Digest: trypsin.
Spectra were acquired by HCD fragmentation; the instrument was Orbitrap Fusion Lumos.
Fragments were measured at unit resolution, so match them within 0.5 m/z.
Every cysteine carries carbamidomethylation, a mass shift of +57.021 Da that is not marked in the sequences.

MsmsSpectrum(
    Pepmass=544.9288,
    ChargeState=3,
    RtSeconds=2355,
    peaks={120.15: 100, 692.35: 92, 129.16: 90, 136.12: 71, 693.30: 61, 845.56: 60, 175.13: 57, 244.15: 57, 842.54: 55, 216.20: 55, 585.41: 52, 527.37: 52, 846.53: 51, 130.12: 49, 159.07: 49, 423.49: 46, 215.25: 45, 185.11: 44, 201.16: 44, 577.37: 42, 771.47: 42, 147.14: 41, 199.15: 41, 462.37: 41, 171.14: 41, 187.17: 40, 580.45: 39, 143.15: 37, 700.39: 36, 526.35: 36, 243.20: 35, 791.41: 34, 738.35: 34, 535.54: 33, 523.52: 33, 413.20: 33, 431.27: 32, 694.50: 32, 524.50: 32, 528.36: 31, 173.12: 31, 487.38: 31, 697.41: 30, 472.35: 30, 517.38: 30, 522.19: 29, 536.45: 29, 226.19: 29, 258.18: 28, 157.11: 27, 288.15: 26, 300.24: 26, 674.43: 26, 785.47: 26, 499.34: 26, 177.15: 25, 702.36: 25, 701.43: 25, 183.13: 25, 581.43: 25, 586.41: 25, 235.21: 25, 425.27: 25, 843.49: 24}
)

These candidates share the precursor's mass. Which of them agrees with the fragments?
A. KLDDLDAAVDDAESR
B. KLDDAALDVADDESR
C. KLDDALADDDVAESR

Answer: A, KLDDLDAAVDDAESR.

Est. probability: 0.99
Ions assigned: y1-H2O 157.11 | y1 175.13 | y4 462.37 | b4 472.35 | y5 577.37 | b5 585.41 | y6-H2O 674.43 | y6 692.35 | b6 700.39 | b7 771.47 | y7 791.41 | b8 842.54 | b8 M+1 843.49